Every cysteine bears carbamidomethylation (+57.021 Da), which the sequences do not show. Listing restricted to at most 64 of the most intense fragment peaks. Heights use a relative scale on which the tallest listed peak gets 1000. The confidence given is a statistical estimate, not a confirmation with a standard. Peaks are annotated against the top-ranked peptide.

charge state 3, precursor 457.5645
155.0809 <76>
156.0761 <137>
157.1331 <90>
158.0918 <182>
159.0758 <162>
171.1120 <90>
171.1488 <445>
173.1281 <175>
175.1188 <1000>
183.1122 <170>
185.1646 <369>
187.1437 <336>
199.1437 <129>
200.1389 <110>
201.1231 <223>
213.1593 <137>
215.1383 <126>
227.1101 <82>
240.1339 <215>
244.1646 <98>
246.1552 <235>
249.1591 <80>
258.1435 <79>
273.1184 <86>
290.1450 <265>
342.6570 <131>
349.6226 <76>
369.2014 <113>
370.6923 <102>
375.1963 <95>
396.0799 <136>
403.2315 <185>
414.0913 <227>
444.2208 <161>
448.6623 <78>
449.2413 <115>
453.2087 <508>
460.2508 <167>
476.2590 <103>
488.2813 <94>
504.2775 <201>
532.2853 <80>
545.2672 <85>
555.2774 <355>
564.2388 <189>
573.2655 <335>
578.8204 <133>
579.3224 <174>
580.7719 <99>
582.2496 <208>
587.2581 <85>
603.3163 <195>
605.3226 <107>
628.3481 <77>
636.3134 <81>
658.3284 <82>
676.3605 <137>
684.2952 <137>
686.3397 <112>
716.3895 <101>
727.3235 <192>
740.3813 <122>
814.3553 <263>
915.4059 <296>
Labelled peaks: y1+ 175.1188, y3+ 369.2014, y4+ 555.2774, y6+ 727.3235, y7+ 814.3553, y8+ 915.4059, y12++ 636.3134, b2+ 199.1437, y1-NH3+ 158.0918, a2+ 171.1488, internal VGT-H2O 240.1339, internal VGT 258.1435
ID: VVGTVTSGDWGHR
Assignment confidence: confident
Also possible: -
Modified residues: none | Molecular formula: C59H91N19O19 | Error: -1.6 ppm | Bond coverage: 8 of 12 | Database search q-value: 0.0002 | Protein match: FAD dependent oxidoreductase/aminomethyl transferase (SPOA0063, Q5LLG4) | Location: 750-762 | Organism: Ruegeria pomeroyi | Measured neutral mass: 1369.672 Da | Residues whose order the peaks leave open: G3-V5, G8-D9, G11-H12

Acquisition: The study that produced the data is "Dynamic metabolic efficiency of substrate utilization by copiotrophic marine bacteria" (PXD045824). The study's record names Alteromonas macleodii and Ruegeria pomeroyi DSS-3. The sample: strain: DSS-3; material: cells; medium: acetate. Proteins were digested with trypsin. For these measurements the instrument was Orbitrap Fusion.